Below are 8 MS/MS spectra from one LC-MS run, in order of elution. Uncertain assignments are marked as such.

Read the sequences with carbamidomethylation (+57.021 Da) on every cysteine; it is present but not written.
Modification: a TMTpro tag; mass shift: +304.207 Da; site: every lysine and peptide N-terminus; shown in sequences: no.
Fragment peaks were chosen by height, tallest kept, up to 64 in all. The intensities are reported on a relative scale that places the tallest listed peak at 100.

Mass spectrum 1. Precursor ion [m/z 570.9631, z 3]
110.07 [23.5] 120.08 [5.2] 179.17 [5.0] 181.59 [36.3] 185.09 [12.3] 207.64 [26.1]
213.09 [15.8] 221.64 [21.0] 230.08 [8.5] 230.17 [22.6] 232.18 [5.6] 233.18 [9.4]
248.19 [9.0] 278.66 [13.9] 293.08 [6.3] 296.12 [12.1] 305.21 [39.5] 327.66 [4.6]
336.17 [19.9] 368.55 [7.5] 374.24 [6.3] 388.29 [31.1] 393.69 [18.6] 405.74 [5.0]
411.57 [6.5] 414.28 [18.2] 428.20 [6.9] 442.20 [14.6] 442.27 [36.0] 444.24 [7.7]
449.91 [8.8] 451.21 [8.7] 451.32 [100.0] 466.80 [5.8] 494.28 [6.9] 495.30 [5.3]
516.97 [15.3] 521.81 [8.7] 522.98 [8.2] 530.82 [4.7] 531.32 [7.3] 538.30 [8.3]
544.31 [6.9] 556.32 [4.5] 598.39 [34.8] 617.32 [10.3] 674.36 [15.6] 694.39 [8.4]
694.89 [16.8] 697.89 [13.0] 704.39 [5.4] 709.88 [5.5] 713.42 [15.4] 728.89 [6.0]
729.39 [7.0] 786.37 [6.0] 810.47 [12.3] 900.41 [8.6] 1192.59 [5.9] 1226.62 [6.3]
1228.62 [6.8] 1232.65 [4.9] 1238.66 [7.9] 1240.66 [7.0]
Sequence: HNDDNPDFK picked at isotope +1, probability 99%
Annotation: 110.07 (imm(H)); 120.08 (imm(F)); 185.09 (PD-CO internal); 213.09 (PD internal); 221.64 (b1++); 230.08 (ND internal); 278.66 (b2++); 305.21 (whole tag); 327.66 (b3-NH3++); 336.17 (b3++); 393.69 (b4++); 405.74 (y4++); 414.28 (a1+); 442.20 (b5-NH3++); 442.27 (b1+); 451.32 (y1+); 538.30 (b2-H2O+); 556.32 (b2+); 598.39 (y2+); 713.42 (y3+); 786.37 (b4+); 810.47 (y4+); 900.41 (b5+)

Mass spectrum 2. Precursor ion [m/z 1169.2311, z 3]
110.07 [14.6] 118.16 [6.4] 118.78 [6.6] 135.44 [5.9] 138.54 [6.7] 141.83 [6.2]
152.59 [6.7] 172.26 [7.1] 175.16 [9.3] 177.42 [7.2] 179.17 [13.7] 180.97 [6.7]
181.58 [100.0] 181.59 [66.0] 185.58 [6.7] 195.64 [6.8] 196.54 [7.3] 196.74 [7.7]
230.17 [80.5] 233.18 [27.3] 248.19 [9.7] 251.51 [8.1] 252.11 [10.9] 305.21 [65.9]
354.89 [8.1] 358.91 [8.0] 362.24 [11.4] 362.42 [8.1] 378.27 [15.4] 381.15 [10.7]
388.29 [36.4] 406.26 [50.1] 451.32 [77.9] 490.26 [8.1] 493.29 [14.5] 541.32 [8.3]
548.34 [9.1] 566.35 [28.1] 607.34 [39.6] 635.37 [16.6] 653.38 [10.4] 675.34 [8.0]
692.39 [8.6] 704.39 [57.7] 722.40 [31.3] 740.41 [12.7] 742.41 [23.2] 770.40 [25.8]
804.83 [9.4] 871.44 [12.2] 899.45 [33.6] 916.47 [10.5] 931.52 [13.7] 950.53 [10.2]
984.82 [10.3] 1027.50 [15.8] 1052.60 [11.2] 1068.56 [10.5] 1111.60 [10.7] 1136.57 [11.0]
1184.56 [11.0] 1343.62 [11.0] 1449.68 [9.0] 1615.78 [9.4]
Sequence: TSNYEQS[Phospho]NNTNSKDEHNISSDK picked at isotope +1, probability 55%; else TSNYEQSNNTNS[Phospho]KDEHNISSDK picked at isotope +1, probability 10%; else TSNYEQSNNT[Phospho]NSKDEHNISSDK picked at isotope +1, probability 10%; else TSNYEQSNNTNSKDEHNIS[Phospho]SDK picked at isotope +1, probability 5%; else anything else, probability 20%
Annotation for the leading candidate: 110.07 (imm(H)); 305.21 (whole tag); 378.27 (a1+); 381.15 (EHN internal); 406.26 (b1+); 451.32 (y1+); 493.29 (b2+); 548.34 (y2-H2O+); 566.35 (y2+); 607.34 (b3+); 635.37 (y3-H2O+); 653.38 (y3+); 722.40 (y4-H2O+); 740.41 (y4+); 742.41 (a4+); 770.40 (b4+); 899.45 (b5+); 1027.50 (b6+); 1449.68 (y19++)

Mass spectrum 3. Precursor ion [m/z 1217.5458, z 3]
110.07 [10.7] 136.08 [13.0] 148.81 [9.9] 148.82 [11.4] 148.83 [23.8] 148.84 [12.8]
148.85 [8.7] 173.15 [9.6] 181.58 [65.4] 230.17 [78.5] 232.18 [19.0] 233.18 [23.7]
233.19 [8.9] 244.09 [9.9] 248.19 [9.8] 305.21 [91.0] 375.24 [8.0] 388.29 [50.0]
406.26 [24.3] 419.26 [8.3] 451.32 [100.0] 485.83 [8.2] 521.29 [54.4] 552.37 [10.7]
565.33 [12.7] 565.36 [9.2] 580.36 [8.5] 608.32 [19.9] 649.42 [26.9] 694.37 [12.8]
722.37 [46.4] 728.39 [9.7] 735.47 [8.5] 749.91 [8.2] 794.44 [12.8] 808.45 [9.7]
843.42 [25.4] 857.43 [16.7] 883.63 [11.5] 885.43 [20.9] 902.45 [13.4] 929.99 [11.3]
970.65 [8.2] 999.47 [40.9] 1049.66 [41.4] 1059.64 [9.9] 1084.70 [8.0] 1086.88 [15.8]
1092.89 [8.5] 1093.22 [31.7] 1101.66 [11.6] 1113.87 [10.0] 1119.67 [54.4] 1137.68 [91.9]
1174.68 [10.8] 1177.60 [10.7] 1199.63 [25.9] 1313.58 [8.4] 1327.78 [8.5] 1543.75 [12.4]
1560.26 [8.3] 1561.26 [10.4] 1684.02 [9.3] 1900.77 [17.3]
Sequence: TDSNYNMS[Phospho]NENES[Phospho]ISGDNENSKK picked at isotope +1, probability 45%; else TDSNYNMS[Phospho]NENESIS[Phospho]GDNENSKK picked at isotope +1, probability 35%; else TDSNYNMSNENES[Phospho]IS[Phospho]GDNENSKK picked at isotope +1, probability 15%
Annotation for the leading candidate: 136.08 (imm(Y)); 305.21 (whole tag); 406.26 (b1+); 451.32 (y1+); 485.83 (y3++); 521.29 (b2+); 608.32 (b3+); 694.37 (a4+); 722.37 (b4+); 857.43 (a5+); 883.63 (y2+); 885.43 (b5+); 970.65 (y3+); 999.47 (b6+); 1084.70 (y4+); 1313.58 (b9-H3PO4+); 1327.78 (y6+)

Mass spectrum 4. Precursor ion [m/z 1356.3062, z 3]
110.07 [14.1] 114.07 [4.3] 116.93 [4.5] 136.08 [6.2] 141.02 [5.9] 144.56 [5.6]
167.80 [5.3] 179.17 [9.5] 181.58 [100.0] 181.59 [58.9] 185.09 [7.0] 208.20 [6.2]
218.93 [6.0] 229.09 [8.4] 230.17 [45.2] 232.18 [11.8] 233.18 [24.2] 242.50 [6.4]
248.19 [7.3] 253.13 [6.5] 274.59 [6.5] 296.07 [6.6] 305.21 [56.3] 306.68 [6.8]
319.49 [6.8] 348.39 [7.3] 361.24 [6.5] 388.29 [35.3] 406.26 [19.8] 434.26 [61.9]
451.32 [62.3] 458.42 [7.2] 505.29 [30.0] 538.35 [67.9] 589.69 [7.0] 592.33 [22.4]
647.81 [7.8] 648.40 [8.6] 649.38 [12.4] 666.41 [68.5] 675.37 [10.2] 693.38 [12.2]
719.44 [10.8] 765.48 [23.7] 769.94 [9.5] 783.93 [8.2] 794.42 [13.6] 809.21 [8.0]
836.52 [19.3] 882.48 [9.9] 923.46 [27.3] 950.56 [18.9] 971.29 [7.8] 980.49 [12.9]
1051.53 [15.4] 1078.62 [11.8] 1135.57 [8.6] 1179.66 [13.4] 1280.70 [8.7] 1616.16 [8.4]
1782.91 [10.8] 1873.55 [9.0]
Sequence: EASTTEGAT[Phospho]KGAS[Phospho]TTAGS[Phospho]TTGATTGANAVQSK, probability 20%; else EASTTEGAT[Phospho]KGAS[Phospho]TTAGSTT[Phospho]GATTGANAVQSK, probability 10%; else EASTTEGAT[Phospho]KGAS[Phospho]T[Phospho]TAGSTTGATTGANAVQSK, probability 10%; else EASTTEGAT[Phospho]KGAS[Phospho]TTAGST[Phospho]TGATTGANAVQSK, probability 10%; else anything else, probability 50%
Annotation for the leading candidate: 305.21 (whole tag); 406.26 (a1+); 434.26 (b1+); 451.32 (y1+); 505.29 (b2+); 538.35 (y2+); 592.33 (b3+); 648.40 (y3-H2O+); 649.38 (y3-NH3+); 666.41 (y3+); 675.37 (b4-H2O+); 693.38 (b4+); 765.48 (y4+); 783.93 (b10-H3PO4++); 794.42 (b5+); 836.52 (y5+); 923.46 (b6+); 950.56 (y6+); 980.49 (b7+); 1051.53 (b8+); 1078.62 (y8+); 1179.66 (y9+); 1280.70 (y10+)

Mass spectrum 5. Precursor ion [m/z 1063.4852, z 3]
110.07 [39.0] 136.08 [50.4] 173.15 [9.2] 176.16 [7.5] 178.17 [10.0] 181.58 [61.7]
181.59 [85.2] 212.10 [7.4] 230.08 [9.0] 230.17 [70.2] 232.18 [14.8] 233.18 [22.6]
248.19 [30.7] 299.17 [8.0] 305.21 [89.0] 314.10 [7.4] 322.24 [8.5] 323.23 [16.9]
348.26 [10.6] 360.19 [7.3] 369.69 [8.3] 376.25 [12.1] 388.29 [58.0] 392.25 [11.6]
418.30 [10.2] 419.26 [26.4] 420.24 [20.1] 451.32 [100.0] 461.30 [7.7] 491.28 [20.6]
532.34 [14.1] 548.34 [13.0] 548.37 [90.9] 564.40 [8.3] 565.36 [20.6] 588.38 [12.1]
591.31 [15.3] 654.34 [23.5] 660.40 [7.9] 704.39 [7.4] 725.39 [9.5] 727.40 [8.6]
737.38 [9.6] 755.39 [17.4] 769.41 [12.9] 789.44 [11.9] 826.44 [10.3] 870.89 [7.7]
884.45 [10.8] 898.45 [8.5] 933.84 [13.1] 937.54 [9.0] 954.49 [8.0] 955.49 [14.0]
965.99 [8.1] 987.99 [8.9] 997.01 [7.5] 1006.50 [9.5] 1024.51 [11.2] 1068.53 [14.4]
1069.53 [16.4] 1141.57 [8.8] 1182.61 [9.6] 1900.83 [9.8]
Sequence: ADYTQANLY[Phospho]NSEDYSNQ[Deamidated]TCNK, probability 80%; else ADYTQANLY[Phospho]NSEDYSN[Deamidated]QTCNK, probability 5%
Annotation for the leading candidate: 136.08 (imm(Y)); 299.17 (ANL internal); 305.21 (whole tag); 348.26 (a1+); 376.25 (b1+); 451.32 (y1+); 491.28 (b2+); 548.34 (y2-NH3+); 565.36 (y2+); 654.34 (b3+); 725.39 (y3+); 727.40 (a4+); 737.38 (b4-H2O+); 755.39 (b4+); 826.44 (y4+); 954.49 (b6+); 955.49 (y5+); 1068.53 (b7+); 1069.53 (y6+)

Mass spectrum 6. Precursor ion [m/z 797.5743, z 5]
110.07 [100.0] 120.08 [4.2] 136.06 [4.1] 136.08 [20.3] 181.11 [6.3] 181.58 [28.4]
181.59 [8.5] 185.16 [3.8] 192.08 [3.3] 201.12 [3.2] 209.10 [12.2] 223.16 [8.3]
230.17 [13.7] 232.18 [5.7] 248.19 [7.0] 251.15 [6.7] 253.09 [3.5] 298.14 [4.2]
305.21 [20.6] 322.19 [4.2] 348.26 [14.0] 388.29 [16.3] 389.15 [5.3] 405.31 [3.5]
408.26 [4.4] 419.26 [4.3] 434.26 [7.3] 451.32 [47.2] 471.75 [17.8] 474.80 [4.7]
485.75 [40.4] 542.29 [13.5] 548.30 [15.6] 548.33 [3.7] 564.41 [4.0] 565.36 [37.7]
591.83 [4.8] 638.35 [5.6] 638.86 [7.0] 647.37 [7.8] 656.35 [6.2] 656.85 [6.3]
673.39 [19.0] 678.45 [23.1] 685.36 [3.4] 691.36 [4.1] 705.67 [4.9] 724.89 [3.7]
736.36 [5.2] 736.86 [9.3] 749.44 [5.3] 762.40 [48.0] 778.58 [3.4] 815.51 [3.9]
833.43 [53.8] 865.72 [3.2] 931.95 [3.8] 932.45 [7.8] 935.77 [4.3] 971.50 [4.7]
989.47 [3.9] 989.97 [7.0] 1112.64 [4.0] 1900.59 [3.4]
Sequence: ENVDAHIVECISTHNGNDNGEYIS[Phospho]DHLNK picked at isotope +1, probability 60%; else ENVDAHIVECIS[Phospho]THN[Deamidated]GNDNGEYISDHLNK, probability 15%; else ENVDAHIVECIS[Phospho]THNGNDN[Deamidated]GEYISDHLNK, probability 10%; else anything else, probability 15%
Annotation for the leading candidate: 110.07 (imm(H)); 136.08 (imm(Y)); 181.11 (AH-CO internal); 201.12 (IS internal); 209.10 (AH internal); 223.16 (HI-CO internal); 251.15 (HI internal); 253.09 (DH internal); 305.21 (whole tag); 322.19 (AHI internal); 389.15 (VEC internal); 408.26 (y4++); 434.26 (b1+); 451.32 (y1+); 485.75 (b6++); 542.29 (b7++); 548.30 (b2+); 548.33 (y2-NH3+); 565.36 (y2+); 591.83 (b8++); 638.35 (y8-H3PO4++); 638.86 (y8-H3PO4++ iso1); 647.37 (b3+); 656.35 (b9++); 656.85 (b9++ iso1); 678.45 (y3+); 736.36 (b10++); 736.86 (b10++ iso1); 762.40 (b4+); 815.51 (y4+); 833.43 (b5+); 1112.64 (y7-H3PO4+)

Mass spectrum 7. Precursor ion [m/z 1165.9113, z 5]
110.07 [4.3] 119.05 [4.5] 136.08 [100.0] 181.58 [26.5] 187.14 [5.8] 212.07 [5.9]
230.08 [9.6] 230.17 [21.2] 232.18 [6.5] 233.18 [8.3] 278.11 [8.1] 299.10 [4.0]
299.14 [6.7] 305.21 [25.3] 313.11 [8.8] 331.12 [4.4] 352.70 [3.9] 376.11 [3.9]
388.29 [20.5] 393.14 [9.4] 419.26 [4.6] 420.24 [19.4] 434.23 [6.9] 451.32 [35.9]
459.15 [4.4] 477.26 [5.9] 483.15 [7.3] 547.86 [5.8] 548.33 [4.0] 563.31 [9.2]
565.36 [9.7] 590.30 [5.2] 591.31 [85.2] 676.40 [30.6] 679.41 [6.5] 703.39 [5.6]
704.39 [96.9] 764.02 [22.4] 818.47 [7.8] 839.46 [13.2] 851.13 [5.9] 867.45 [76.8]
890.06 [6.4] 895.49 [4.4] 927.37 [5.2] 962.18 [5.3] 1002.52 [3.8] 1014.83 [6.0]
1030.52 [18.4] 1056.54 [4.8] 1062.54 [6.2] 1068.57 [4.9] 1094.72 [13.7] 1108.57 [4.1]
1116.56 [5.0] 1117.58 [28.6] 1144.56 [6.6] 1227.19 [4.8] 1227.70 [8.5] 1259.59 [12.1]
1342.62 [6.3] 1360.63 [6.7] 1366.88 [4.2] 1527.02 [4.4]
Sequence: DGNIYYNDTINDS[Phospho]S[Phospho]NDDYGEDEADDGYNS[Phospho]RDHDKPNKK, probability 35%; else DGNIYYNDTINDS[Phospho]SNDDY[Phospho]GEDEADDGYNS[Phospho]RDHDKPNKK, probability 15%; else DGNIYYNDTINDSS[Phospho]NDDY[Phospho]GEDEADDGYNS[Phospho]RDHDKPNKK, probability 15%; else anything else, probability 35%
Annotation for the leading candidate: 110.07 (imm(H)); 136.08 (imm(Y)); 230.08 (ND internal); 278.11 (YN internal); 305.21 (whole tag); 313.11 (NDT-H2O internal); 331.12 (NDT internal); 393.14 (YND internal); 420.24 (b1+); 451.32 (y1+); 477.26 (b2+); 547.86 (y4++); 548.33 (DK internal); 563.31 (a3+); 591.31 (b3+); 676.40 (a4+); 704.39 (b4+); 764.02 (y5++); 839.46 (a5+); 851.13 (y13+++); 867.45 (b5+); 890.06 (y7++); 1002.52 (a6+); 1030.52 (b6+); 1094.72 (y4+); 1116.56 (a7+); 1144.56 (b7+); 1227.19 (y13-H3PO4++); 1227.70 (y13-H3PO4++ iso1); 1259.59 (b8+); 1342.62 (b9-H2O+); 1360.63 (b9+); 1527.02 (y5+)

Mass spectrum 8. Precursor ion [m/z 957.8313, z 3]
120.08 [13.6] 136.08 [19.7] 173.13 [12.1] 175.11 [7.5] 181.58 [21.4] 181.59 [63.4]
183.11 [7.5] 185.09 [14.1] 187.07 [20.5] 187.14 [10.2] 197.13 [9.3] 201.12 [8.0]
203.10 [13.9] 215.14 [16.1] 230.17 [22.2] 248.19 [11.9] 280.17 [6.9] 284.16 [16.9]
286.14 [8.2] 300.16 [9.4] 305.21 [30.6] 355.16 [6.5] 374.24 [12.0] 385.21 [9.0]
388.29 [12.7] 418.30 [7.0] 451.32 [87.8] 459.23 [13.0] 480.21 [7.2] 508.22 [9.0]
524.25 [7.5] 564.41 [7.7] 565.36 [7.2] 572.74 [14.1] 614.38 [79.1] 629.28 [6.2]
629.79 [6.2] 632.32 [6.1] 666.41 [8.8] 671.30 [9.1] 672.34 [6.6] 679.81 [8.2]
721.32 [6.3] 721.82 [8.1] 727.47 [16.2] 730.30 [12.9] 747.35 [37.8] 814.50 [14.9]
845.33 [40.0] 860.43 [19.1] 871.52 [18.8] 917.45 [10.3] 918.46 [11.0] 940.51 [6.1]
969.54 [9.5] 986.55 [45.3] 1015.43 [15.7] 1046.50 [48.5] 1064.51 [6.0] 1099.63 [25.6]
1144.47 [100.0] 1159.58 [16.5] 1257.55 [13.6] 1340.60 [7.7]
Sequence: S[Phospho]EEDLGEITTVTLLN[Deamidated]GSIYK, probability 90%
Annotation: 136.08 (imm(Y)); 173.13 (TV-CO internal); 175.11 (TT-CO internal); 183.11 (TV-H2O internal); 185.09 (TT-H2O internal); 187.07 (GE internal); 187.14 (IT-CO internal); 197.13 (IT-H2O internal); 201.12 (TV internal); 203.10 (TT internal); 215.14 (IT internal); 286.14 (DLG internal); 300.16 (LGE internal); 305.21 (whole tag); 451.32 (y1+); 614.38 (y2+); 632.32 (b3-H3PO4+); 727.47 (y3+); 730.30 (b3+); 747.35 (b4-H3PO4+); 814.50 (y4+); 845.33 (b4+); 860.43 (b5-H3PO4+); 871.52 (y5+); 917.45 (b6-H3PO4+); 918.46 (b6-H3PO4+ iso1); 986.55 (y6+); 1015.43 (b6+); 1046.50 (b7-H3PO4+); 1099.63 (y7+); 1144.47 (b7+); 1159.58 (b8-H3PO4+); 1257.55 (b8+); 1340.60 (b9-H2O+)

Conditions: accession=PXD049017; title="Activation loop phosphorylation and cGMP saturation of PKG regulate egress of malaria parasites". The sample was sourced from Plasmodium falciparum 3D7. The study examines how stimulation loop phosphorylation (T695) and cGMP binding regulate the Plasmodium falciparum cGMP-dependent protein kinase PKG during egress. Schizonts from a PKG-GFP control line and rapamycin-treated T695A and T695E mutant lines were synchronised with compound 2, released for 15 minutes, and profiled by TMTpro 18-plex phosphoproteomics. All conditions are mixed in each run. Conditions of this sample: strain: 3D7; material: schizonts; treatment: compound 2 for 2 h then washout for 15 min; extract: phosphopeptides (SMOAC TiO2 and Fe-NTA), high pH reversed-phase fraction; tmt mix: PKG-GFP control, pkg T695A and pkg T695E lines (rapamycin treated), 3 biological x 2 technical replicates; fraction: 4. Cleaved with trypsin. The measurements used Orbitrap Eclipse as the mass spectrometer and HCD for fragmentation.